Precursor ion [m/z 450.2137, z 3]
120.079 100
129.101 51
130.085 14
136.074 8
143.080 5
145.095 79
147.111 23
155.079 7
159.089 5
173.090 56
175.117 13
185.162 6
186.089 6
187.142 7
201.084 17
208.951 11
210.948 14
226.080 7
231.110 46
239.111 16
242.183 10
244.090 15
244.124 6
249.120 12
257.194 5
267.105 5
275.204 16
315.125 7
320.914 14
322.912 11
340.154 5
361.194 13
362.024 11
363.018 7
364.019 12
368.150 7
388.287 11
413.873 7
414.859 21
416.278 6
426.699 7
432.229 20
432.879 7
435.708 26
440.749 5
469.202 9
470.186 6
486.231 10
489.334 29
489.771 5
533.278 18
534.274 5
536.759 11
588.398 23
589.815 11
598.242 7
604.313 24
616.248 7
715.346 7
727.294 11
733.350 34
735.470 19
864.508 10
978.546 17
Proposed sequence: EFTTHEATAWR 0.99
Precursor error: -1.1 ppm | Bond coverage: 9 of 10 | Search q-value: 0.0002
Peak labels: 175.12 y1, 361.19 y2, 432.23 y3, 533.28 y4, 604.31 y5, 733.35 y6, 435.71 y7++, 486.23 y8++, 536.76 y9++, 715.35 y6-H2O, 426.70 y7-H2O++, 727.29 b6-H2O, 249.12 a2, 244.12 internal-ATA, 340.15 internal-TTH, 368.15 internal-THE, 469.20 internal-TTHE, 120.08 F immonium, 159.09 W immonium

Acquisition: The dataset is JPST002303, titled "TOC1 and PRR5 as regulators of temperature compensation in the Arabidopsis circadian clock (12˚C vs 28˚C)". Biological source: Arabidopsis thaliana. Digestion of the proteins employed trypsin. Measured on Orbitrap Exploris 480 (HCD).